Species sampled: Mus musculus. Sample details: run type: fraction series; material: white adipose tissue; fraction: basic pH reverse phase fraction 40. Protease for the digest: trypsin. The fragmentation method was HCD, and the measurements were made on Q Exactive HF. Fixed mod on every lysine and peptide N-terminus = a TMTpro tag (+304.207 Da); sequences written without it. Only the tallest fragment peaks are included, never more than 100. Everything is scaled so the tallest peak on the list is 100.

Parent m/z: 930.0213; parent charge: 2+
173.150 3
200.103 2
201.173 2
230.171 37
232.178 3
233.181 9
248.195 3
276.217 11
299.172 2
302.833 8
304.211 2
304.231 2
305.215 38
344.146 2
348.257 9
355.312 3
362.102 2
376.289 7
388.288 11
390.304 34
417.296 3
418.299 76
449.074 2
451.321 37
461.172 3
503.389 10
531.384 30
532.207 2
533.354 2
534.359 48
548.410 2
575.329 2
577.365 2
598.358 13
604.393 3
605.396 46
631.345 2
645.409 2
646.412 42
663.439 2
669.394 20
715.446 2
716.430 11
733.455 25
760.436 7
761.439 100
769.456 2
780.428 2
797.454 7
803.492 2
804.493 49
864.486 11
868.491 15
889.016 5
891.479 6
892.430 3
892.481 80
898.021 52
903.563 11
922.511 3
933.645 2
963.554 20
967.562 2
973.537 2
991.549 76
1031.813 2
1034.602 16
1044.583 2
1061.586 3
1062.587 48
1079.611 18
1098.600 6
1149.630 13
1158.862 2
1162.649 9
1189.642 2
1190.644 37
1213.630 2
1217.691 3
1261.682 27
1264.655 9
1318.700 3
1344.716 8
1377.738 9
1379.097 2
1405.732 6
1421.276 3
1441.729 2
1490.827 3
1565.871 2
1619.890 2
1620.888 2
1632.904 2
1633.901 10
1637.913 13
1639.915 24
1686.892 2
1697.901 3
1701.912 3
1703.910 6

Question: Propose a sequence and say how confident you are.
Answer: LIDDMVAQAM[Oxidation]K
Posterior probability: 99%

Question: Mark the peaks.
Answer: int(AQ) = 200.10, int(VAQ) = 299.17, whole tag = 305.22, int(IDD) = 344.15, int(DDM) = 362.10, a1 = 390.30, b1 = 418.30, y1 = 451.32, int(DDMV) = 461.17, a2 = 503.39, b2 = 531.38, y2-CH4SO = 534.36, y2 = 598.36, y3-CH4SO = 605.40, b3 = 646.41, y3 = 669.39, y4-CH4SO = 733.46, b4 = 761.44, y4-NH3 = 780.43, y4 = 797.45, y5-CH4SO = 804.49, a5 = 864.49, y5 = 868.49, b5 = 892.48, precursor-CH4SO^2 = 898.02, y6-CH4SO = 903.56, a6 = 963.55, y6 = 967.56, b6-H2O = 973.54, b6 = 991.55, y7-CH4SO = 1034.60, b7-H2O = 1044.58, b7 = 1062.59, y7 = 1098.60, y8-CH4SO = 1149.63, a8 = 1162.65, b8 = 1190.64, y8 = 1213.63, b9 = 1261.68, y9-CH4SO = 1264.66, b10-CH4SO = 1344.72, y10-CH4SO = 1377.74, y10 = 1441.73

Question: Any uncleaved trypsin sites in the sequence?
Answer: None were missed.

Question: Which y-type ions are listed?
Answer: y1, y2, y3, y4, y5, y6, y7, y8 and y10.

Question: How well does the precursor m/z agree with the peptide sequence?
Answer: By calculation the m/z is 930.0167, which means an error of +4.9 ppm.